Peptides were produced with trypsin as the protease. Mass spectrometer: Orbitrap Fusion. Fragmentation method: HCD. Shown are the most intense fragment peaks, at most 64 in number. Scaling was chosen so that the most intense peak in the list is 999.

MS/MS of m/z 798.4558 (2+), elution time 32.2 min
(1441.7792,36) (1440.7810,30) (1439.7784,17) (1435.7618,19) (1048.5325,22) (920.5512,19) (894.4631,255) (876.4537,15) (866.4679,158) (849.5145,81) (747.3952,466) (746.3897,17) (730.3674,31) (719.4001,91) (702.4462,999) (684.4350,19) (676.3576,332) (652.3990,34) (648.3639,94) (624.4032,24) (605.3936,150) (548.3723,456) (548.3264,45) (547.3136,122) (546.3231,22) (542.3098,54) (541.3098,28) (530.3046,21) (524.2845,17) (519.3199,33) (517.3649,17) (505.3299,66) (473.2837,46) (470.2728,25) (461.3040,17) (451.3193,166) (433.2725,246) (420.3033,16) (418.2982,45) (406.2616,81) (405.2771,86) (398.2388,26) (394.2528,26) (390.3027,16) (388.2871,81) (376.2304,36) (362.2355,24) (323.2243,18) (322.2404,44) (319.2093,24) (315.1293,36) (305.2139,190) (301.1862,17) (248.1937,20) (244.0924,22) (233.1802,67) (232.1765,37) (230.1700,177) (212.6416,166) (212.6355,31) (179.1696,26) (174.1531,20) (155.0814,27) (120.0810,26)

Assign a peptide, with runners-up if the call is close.
(+304.21)-QNEAFPGPK(+304.21) (confidence 99%)

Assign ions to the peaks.
120.0810: imm F
155.0814: internal-PG
244.0924: internal-NE
305.2139: tag ion
315.1293: internal-NEA
405.2771: a1
433.2725: b1
451.3193: y1
519.3199: a2
547.3136: b2
548.3723: y2
605.3936: y3
648.3639: a3
676.3576: b3
684.4350: y4-18
702.4462: y4
719.4001: a4
730.3674: b4-17
747.3952: b4
849.5145: y5
866.4679: a5
876.4537: b5-18
894.4631: b5
920.5512: y6
1048.5325: b7